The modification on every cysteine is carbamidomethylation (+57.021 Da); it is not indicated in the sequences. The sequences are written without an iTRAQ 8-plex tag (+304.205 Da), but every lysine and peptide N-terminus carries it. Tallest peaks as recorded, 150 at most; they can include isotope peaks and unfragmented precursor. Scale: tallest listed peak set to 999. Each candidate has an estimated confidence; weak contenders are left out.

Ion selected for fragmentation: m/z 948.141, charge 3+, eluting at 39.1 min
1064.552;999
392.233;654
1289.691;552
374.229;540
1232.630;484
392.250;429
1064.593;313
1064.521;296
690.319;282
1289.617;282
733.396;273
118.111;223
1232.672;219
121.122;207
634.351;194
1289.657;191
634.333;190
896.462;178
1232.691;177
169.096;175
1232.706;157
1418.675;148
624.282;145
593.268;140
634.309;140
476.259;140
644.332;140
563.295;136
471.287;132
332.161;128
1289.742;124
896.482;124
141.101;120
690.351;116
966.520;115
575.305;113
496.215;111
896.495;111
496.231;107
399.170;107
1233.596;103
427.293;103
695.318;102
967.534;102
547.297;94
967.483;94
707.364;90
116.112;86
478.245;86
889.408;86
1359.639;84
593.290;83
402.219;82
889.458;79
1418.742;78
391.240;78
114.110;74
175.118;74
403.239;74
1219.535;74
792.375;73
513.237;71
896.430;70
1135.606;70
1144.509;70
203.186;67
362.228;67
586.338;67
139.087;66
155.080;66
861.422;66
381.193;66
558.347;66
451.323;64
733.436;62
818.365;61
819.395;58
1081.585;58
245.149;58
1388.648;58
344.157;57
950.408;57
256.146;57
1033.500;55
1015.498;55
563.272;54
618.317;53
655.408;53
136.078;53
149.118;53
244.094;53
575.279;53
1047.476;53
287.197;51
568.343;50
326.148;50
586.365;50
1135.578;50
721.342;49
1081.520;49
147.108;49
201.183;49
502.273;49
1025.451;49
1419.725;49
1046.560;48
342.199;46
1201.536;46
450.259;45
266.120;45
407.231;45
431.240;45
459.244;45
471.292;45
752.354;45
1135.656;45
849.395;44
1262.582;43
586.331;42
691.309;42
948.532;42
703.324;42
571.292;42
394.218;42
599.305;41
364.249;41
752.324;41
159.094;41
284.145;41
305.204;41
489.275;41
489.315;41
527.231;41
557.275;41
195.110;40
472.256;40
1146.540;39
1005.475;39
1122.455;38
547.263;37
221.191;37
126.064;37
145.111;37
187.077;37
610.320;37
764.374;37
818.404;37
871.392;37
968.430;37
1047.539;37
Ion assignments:
175.118 → y(1)
476.259 → y(4)
563.295 → y(5)
634.333 → y(6)
733.396 → y(7)
896.462 → y(8)
967.483 → y(9)
1064.552 → y(10)
1135.578 → y(11)
1232.630 → y(12)
1289.657 → y(13)
1418.675 → y(14)
392.250 → b(1)
586.338 → b(3)
966.520 → b(6)
402.219 → y(3)-NH3
1047.539 → y(10)-NH3
471.287 → b(2)-H2O
568.343 → b(3)-H2O
364.249 → a(1)
558.347 → a(3)
332.161 → int. PAY
344.157 → int. QAGS
381.193 → int. PPW
478.245 → int. PPPW
496.215 → int. PPWD
593.268 → int. PPPWD
690.319 → int. PPPPWD
136.078 → imm Y
114.110 → reporter
116.112 → reporter
118.111 → reporter
121.122 → reporter
Shortlist: {"SPPPPWDQAGSEGPAPAYVASGPFR": 0.99}
Elemental formula: C123[13C]7H188N33[15N]O38; Theoretical neutral mass: 2841.4029 Da; Intensity explained: 35%; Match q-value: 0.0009; Species: Felis catus; Neutral mass: 2841.401 Da; Residues whose order the peaks leave open: P4-W6, D7-S11, G22-F24

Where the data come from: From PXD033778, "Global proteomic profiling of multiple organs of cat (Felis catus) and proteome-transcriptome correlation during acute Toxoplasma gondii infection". This one is from Felis catus. The sample: time: 7 days post-infection. Peptides were generated by digestion with trypsin. Spectra from TripleTOF 5600.